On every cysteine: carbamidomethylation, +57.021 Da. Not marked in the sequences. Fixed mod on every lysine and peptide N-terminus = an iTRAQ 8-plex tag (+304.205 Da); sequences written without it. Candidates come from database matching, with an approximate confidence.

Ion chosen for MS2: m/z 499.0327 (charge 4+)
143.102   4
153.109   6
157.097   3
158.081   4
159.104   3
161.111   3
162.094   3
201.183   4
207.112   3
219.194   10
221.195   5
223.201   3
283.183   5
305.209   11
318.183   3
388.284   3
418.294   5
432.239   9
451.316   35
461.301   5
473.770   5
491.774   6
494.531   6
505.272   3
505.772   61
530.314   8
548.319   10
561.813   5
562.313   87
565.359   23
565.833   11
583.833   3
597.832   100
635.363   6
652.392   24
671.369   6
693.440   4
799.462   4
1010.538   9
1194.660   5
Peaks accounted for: 451.316 (y1); 565.359 (y2); 283.183 (y2^2); 652.392 (y3); 799.462 (y4); 565.833 (y7^2); 432.239 (b5^2); 1010.538 (b6); 505.772 (b6^2); 562.313 (b7^2); 1194.660 (b8); 597.832 (b8^2); 671.369 (b9^2); 635.363 (y3-17); 318.183 (y3-17^2); 494.531 (parent-18^4)
Peptide: RPM[+15.9949]SAFLAFSNK
Est. probability: 99%
Other possibilities: none close
Formula: C76[13C]14H145N23[15N]2O23S; Calculated mass: 1992.1076 Da; Bonds covered: 7 of 11; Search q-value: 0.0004; Source protein: HMG box domain-containing protein (PTTT1_LOCUS49028, A0A8J9SH61); Residues: 64-75; Observed mass: 1992.102 Da; Residues whose order the peaks leave open: R1-A5

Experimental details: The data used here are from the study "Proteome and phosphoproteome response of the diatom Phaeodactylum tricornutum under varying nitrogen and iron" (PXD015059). Sample species: Phaeodactylum tricornutum. Recorded for this sample: material: cells. Enzymatic digestion was performed using trypsin. Instrument = LTQ Orbitrap Velos.